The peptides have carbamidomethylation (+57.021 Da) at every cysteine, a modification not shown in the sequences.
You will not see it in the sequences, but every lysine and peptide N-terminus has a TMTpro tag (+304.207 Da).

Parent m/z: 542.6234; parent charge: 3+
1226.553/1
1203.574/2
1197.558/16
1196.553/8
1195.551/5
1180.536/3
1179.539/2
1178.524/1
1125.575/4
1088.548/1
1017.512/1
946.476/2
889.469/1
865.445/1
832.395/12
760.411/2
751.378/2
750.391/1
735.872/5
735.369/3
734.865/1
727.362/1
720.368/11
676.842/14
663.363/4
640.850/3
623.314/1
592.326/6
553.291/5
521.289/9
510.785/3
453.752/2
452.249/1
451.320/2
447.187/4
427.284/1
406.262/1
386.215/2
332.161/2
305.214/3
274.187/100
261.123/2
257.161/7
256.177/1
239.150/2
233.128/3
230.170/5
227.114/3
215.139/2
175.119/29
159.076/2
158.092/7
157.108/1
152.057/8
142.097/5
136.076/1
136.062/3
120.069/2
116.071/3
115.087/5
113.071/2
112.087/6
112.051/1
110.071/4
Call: TDAASRPYADVR
P(correct): 99%
PTMs: only the fixed ones
Elemental formula: C63[13C]7H113N19[15N]2O23
Calculated mass: 1624.8494 Da
Explained intensity: 66%
Bonds covered: 9 of 11
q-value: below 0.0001
Protein's organism: Homo sapiens
Order not fixed by the main ion series: Y8-D10
Fragment matches:
112.087,immonium R-NH3
136.076,immonium Y
157.108,y1-H2O
158.092,y1-NH3
159.076,AS internal
175.119,y1
233.128,PY-CO internal
256.177,y2-H2O
257.161,y2-NH3
261.123,PY internal
274.187,y2
305.214,cleaved tag
332.161,PYA internal
386.215,AASR internal
406.262,b1
447.187,PYAD internal
453.752,b6²⁺
521.289,b2
553.291,y10²⁺
592.326,b3
623.314,y5
663.363,b4
676.842,b10²⁺
720.368,y6
750.391,b5
889.469,b6-NH3
946.476,y8-NH3
1017.512,y9-NH3
1088.548,y10-NH3
1203.574,y11-NH3

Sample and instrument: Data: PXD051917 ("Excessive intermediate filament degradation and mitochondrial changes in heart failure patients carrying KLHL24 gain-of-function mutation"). The sample material stems from Homo sapiens. The peptides result from digestion with trypsin. Note that the data were acquired on Orbitrap Exploris 480 with HCD fragmentation.